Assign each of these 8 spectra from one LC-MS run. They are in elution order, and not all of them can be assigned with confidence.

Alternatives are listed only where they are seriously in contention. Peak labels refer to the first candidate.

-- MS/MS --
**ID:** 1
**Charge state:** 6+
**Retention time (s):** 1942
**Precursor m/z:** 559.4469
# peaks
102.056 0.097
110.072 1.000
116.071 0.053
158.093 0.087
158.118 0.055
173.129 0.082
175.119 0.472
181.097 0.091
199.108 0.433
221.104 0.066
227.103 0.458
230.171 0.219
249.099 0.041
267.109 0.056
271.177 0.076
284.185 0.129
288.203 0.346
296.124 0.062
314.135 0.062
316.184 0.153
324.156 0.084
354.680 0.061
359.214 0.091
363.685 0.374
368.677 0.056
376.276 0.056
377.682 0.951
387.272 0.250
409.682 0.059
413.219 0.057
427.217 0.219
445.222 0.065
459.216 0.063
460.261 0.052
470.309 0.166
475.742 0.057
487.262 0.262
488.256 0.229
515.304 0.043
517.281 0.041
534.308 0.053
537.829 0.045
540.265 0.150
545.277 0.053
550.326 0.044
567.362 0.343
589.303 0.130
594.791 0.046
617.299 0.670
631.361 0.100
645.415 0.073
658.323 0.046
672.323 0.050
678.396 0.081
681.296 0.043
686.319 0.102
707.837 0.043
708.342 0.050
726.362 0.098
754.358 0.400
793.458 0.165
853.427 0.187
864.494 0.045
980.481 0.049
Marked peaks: y1 +R at 175.119; y2 +L at 288.203; y3 +V at 387.272; y4 +M(ox) at 534.308; y5 +P at 631.361; y5^2 at 316.184; b1 +(tmt)-E at 359.214; b2 +E at 488.256; b3 +E at 617.299; b4 +H at 754.358; b4^2 at 377.682; b5 +V at 853.427; b5^2 at 427.217; b6^2 +P at 475.742; b7^2 +E at 540.265; y1-NH3 at 158.093; y2-NH3 at 271.177; y4-CH4SO at 470.309; y4-NH3 at 517.281; y5-CH4SO at 567.362; y5-CH4SO^2 at 284.185; y7-CH4SO at 793.458; y8-CH4SO at 864.494; b4-H2O^2 at 368.677; a2 at 460.261; a3 at 589.303; a4 at 726.362; PE-CO internal at 199.108; PE internal at 227.103; EH-H2O internal at 249.099; EH internal at 267.109; PES-H2O internal at 296.124; PES internal at 314.135; PEP internal at 324.156; E immonium at 102.056; H immonium at 110.072; whole tag at 230.171
Best hit: (tmt)-EEEHVPEPESIVHREEEHAPEPM(ox)VLR picked at isotope +2
Confidence: 85%
Alternative assignments: another sequence or form (prob. 15%)

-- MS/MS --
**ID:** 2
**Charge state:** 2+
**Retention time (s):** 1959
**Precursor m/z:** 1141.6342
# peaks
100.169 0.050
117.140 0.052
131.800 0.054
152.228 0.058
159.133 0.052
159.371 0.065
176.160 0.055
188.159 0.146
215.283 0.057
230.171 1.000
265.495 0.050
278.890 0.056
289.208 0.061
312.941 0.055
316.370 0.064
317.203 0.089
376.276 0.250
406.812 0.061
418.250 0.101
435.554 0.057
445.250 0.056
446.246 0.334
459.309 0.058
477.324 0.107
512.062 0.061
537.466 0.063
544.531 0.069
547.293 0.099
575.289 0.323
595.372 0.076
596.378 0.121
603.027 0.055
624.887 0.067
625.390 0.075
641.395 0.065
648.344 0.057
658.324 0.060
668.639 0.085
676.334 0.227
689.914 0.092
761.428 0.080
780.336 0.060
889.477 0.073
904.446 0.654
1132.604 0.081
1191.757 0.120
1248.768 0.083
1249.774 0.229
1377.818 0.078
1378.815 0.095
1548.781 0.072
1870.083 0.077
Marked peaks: y1 +K(tmt) at 376.276; y2 +T at 477.324; y6 at 1191.757; y7 +G at 1248.768; y7^2 at 624.887; y8 +E at 1377.818; b1 +(tmt)-S at 317.203; b2 +E at 446.246; b3 +E at 575.289; b4 +T at 676.334; b6 +LD at 904.446; y2-H2O at 459.309; b4-H2O at 658.324; a1 at 289.208; a2 at 418.250; a3 at 547.293; a4 at 648.344; precursor-NH3^2 at 1132.604; whole tag at 230.171; y7^2 M+1 at 625.390; y7 M+1 at 1249.774; y8 M+1 at 1378.815
Best hit: (tmt)-SEETLDEGPPK(tmt)YTK(tmt) picked at isotope +1
Confidence: 99%
Alternative assignments: none found

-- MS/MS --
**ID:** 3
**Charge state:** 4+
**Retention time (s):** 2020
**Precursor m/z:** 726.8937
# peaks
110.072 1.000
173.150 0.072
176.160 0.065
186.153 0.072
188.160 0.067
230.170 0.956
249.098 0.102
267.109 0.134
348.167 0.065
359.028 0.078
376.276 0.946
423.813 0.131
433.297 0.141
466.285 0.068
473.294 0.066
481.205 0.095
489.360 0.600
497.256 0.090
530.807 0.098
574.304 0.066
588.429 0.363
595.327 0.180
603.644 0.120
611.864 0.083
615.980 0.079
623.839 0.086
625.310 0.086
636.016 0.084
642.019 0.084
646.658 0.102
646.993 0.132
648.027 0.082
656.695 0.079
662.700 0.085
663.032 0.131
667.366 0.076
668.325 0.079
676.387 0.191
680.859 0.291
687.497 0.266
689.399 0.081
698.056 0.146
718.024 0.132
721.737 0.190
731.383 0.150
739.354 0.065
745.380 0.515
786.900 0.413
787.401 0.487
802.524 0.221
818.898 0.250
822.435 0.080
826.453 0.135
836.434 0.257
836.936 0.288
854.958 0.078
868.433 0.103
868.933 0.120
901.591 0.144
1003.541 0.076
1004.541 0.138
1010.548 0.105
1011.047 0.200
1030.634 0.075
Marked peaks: y1 +K(tmt) at 376.276; y2 +I at 489.360; y3 +V at 588.429; y4 +V at 687.497; y5 +D at 802.524; y6 +V at 901.591; y7 +E at 1030.634; b3 +(tmt)-NTE at 574.304; b4^2 +K(tmt) at 466.285; b5^2 +E at 530.807; b6^2 +E at 595.327; b7^2 +G at 623.839; b8^2 +N at 680.859; b9^2 +E at 745.380; b10^2 +M(ox) at 818.898; b11^2 +V at 868.433; b15^3 at 739.354; HE-H2O internal at 249.098; HE internal at 267.109; HEVD internal at 481.205; H immonium at 110.072; whole tag at 230.170; b11^2 M+1 at 868.933
Best hit: (tmt)-NTEK(tmt)EEGNEM(ox)VHEVDVVIK(tmt) picked at isotope +2
Confidence: 99%
Alternative assignments: none found

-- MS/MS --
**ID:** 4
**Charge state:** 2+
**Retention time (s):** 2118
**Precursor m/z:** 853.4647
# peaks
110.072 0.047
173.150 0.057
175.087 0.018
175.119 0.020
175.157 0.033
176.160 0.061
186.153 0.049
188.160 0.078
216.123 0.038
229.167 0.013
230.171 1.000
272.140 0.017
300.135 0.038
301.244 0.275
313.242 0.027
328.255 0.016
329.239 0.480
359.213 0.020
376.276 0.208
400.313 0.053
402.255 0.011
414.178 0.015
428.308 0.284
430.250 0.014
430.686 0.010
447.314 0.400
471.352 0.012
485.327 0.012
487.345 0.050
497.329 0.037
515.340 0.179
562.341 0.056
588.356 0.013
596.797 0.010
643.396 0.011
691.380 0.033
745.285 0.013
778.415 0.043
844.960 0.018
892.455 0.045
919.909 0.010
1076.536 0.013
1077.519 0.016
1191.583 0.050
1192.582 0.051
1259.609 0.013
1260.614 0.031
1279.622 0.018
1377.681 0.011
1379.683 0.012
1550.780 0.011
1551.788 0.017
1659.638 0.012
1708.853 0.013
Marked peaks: y1 +K(tmt) at 376.276; y2 +A at 447.314; y3 +D at 562.341; y4 +E at 691.380; y5 +S at 778.415; y6 +N at 892.455; y8 +PW(ox) at 1191.583; y10 +VS at 1377.681; b1 +(tmt)-V at 329.239; b2 +V at 428.308; b3 +S at 515.340; b9 at 1259.609; y9-H2O at 1260.614; b3-H2O at 497.329; a1 at 301.244; a2 at 400.313; a3 at 487.345; PW(ox)-CO internal at 272.140; PW(ox) internal at 300.135; PW(ox)N internal at 414.178; whole tag at 230.171; y8 M+1 at 1192.582
Best hit: (tmt)-VVSPW(ox)NSEDAK(tmt)
Confidence: 65%
Alternative assignments: (tmt)-VVSP(ox)WNSEDAK(tmt) (prob. 5%); another sequence or form (prob. 30%)

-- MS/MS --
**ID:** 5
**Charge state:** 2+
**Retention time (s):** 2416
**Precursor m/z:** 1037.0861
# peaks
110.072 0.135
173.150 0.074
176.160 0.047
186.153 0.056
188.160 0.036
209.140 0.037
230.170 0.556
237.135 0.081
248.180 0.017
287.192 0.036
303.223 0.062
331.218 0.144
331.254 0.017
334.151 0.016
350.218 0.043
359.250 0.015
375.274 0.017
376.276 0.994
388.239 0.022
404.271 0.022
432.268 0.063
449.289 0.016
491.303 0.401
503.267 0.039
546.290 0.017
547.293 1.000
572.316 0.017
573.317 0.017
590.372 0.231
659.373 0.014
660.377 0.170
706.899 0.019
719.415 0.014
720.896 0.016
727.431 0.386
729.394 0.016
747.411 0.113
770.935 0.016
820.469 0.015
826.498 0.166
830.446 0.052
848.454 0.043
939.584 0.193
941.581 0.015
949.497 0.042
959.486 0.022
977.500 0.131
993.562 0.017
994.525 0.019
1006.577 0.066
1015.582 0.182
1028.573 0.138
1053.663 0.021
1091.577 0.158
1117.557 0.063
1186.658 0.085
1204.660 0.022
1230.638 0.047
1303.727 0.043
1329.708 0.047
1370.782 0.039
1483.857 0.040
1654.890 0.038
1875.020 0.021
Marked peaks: y1 +K(tmt) at 376.276; y2 +D at 491.303; y3 +V at 590.372; y4 +H at 727.431; y5 +V at 826.498; y6 +L at 939.584; b1 +(tmt)-T at 331.218; b2 +T at 432.268; b3 +D at 547.293; b4 +I at 660.377; b5 +S at 747.411; b6 +T at 848.454; b7 +E at 977.500; y1-NH3 at 359.250; b5-H2O at 729.394; b6-H2O at 830.446; b7-H2O at 959.486; a1 at 303.223; a2 at 404.271; a5 at 719.415; VH-CO internal at 209.140; VH internal at 237.135; LVH internal at 350.218; LVHV internal at 449.289; H immonium at 110.072; whole tag at 230.170
Best hit: (tmt)-TTDISTERLVHVDK(tmt) picked at isotope +1
Confidence: 90%
Alternative assignments: none found

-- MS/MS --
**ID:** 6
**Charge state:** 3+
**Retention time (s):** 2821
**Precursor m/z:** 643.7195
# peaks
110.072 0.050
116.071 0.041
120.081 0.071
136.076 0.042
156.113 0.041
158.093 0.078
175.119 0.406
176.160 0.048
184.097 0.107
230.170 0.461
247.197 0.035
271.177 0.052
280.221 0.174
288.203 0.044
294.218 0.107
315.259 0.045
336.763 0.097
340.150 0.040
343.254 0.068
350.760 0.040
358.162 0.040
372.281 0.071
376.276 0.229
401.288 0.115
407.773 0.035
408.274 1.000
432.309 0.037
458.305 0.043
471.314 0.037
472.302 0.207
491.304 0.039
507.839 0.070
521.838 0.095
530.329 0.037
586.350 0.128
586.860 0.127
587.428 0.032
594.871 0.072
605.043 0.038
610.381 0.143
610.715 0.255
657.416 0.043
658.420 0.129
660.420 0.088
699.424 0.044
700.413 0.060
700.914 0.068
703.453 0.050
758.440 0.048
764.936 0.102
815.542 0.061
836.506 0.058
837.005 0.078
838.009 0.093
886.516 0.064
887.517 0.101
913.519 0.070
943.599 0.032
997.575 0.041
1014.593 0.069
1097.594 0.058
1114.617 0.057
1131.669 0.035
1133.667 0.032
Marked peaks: y1 +R at 175.119; y2 +L at 288.203; y3 +L at 401.288; y4 +E at 530.329; y5 +K(succ) at 758.440; y8 +QVE at 1114.617; b1 +(tmt)-K(tmt) at 587.428; b1^2 at 294.218; b2^2 +L at 350.760; b3 +D at 815.542; b3^2 at 408.274; b4 +Q at 943.599; b4^2 at 472.302; b5^2 +V at 521.838; b7^2 +EK(succ) at 700.413; b8^2 +E at 764.936; y1-NH3 at 158.093; y2-NH3 at 271.177; y8-NH3 at 1097.594; EK(succ)-H2O internal at 340.150; EK(succ) internal at 358.162; whole tag at 230.170; b7^2 M+1 at 700.914
Best hit: (tmt)-K(tmt)LDQVEK(succ)ELLR
Confidence: 90%
Alternative assignments: none found

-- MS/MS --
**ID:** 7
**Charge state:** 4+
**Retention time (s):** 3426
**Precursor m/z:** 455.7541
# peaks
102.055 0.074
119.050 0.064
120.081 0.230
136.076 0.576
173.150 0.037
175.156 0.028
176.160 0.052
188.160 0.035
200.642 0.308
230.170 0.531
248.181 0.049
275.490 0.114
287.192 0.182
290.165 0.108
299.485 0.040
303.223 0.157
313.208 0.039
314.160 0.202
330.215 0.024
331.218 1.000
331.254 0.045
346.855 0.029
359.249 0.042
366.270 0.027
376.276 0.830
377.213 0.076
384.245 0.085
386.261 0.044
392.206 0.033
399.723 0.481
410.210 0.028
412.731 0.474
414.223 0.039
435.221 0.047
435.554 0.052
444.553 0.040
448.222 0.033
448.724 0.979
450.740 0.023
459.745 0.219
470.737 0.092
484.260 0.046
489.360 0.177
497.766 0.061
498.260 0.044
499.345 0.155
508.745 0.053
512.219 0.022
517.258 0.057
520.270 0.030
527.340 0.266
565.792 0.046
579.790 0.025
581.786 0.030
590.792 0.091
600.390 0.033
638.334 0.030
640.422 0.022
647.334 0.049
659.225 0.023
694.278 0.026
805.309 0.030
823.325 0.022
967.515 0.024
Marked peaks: y1 +K(tmt) at 376.276; y2 +I at 489.360; y4^2 +YE(ca) at 410.210; y5^2 +V at 459.745; y6^2 +D at 517.258; y7^2 +F at 590.792; y8^2 +L at 647.334; b1 +(tmt)-T at 331.218; b3 +PV at 527.340; b4 +L at 640.422; y1-NH3 at 359.249; y3-H2O at 638.334; y5-H2O^2 at 450.740; y6-NH3^2 at 508.745; y7-H2O^2 at 581.786; a1 at 303.223; a3 at 499.345; F immonium at 120.081; Y immonium at 136.076; whole tag at 230.170
Best hit: (tmt)-TPVLFDVYEIK(tmt) + a calcium ion in place of two protons (+37.947 Da) (site open)
Confidence: 90%
Alternative assignments: none found

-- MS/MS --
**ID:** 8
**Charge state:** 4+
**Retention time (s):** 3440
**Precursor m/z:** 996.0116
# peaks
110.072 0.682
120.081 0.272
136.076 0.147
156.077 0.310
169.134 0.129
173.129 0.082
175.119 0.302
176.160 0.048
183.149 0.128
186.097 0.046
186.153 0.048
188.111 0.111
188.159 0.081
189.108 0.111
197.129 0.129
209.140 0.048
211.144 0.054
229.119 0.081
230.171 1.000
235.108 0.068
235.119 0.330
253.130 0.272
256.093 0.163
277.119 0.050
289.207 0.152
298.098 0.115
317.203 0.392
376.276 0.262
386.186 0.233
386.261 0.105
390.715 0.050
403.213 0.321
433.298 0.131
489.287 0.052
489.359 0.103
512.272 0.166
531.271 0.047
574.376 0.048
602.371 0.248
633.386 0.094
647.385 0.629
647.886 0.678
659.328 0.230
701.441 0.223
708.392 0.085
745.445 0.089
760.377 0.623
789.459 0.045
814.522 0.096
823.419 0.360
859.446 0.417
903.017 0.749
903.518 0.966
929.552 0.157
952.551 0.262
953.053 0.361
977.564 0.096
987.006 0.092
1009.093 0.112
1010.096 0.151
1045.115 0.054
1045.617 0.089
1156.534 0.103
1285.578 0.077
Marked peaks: y1 +R at 175.119; y3 +PM at 403.213; y4 +Q at 531.271; y6 +GA at 659.328; y7 +T at 760.377; y8 +V at 859.446; y10 +C(cam)H at 1156.534; y10^3 at 386.186; y11 +E at 1285.578; b1 +(tmt)-S at 317.203; b4 +PFF at 708.392; b5 +D at 823.419; b7^2 +IK(tmt) at 647.385; b9^2 +PV at 745.445; b12^2 +SID at 903.017; b13^2 +V at 952.551; b14^2 +I at 1009.093; a1 at 289.207; a2 at 386.261; PV-CO internal at 169.134; PV internal at 197.129; DI internal at 229.119; FE internal at 277.119; C(cam)H internal at 298.098; PVSID internal at 512.272; PFFDIK(tmt) internal at 977.564; H immonium at 110.072; F immonium at 120.081; whole tag at 230.171; b7^2 M+1 at 647.886; b12^2 M+1 at 903.518; b13^2 M+1 at 953.053
Best hit: (tmt)-SPFFDIK(tmt)PVSIDVIAGESADFEC(cam)HVTGAQPMR picked at isotope +2
Confidence: 99%
Alternative assignments: none found

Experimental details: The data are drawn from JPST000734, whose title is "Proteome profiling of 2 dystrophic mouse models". The sample was obtained from Mus musculus. Experimental condition: strain: C57BL/6 background; material: tibialis anterior muscle; health: mixed: healthy and Duchenne muscular dystrophy models; time: 80 weeks of age; multiplexed genotypes: wild type, mdx, mdx52 (3 mice each); fraction: IEF fraction 46. Cleavage enzyme: trypsin. How were the spectra acquired? On Q Exactive, using HCD.